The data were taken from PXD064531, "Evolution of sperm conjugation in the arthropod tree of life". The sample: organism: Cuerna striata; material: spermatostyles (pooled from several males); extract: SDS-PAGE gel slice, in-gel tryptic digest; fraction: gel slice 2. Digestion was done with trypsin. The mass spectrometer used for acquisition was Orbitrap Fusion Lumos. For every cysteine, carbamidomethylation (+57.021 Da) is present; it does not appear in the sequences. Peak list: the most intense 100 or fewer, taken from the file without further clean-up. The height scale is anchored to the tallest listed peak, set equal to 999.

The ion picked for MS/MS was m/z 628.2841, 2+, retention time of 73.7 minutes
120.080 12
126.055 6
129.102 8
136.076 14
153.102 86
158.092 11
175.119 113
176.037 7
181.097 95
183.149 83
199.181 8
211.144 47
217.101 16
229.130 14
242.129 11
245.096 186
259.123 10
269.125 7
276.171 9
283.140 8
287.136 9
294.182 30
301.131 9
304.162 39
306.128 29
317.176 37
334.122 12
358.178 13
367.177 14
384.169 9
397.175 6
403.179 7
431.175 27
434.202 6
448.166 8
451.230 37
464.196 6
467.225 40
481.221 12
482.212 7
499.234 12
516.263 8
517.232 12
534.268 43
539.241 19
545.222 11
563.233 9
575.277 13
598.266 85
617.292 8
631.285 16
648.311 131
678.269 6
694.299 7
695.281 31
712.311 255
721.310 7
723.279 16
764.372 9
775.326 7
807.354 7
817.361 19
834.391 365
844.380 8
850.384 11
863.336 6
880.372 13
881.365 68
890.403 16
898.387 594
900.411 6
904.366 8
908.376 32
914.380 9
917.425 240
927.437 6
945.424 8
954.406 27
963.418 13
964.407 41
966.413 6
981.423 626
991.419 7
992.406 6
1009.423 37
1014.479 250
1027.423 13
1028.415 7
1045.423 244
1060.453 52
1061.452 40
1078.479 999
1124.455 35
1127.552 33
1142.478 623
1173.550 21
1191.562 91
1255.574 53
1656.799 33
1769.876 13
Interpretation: LPM[+15.9949]WNMYER
Confidence: very high, 99%
Molecular formula: C56H82N14O15S2
Theoretical neutral mass: 1254.5526 Da
Bonds covered: 8 of 8
Protein: Cytosol aminopeptidase (g.22067, A0A1B6F8M8)
Measured neutral mass: 1254.554 Da
Explained peaks: 136.076 (immonium Y) | 158.092 (y1-NH3) | 175.119 (y1) | 183.149 (a2) | 211.144 (b2) | 287.136 (y2-NH3) | 294.182 (b3-CH4SO) | 304.162 (y2) | 358.178 (b3) | 431.175 (internal PM[+15.9949]W) | 448.166 (internal M[+15.9949]WN) | 467.225 (y3) | 545.222 (internal PM[+15.9949]WN) | 563.233 (y8-NH3 2+) | 598.266 (y4) | 694.299 (y5-H2O) | 695.281 (y5-NH3) | 712.311 (y5) | 880.372 (y6-H2O) | 881.365 (y6-NH3) | 898.387 (y6) | 981.423 (y7-CH4SO) | 1045.423 (y7) | 1078.479 (y8-CH4SO) | 1124.455 (y8-H2O) | 1142.478 (y8)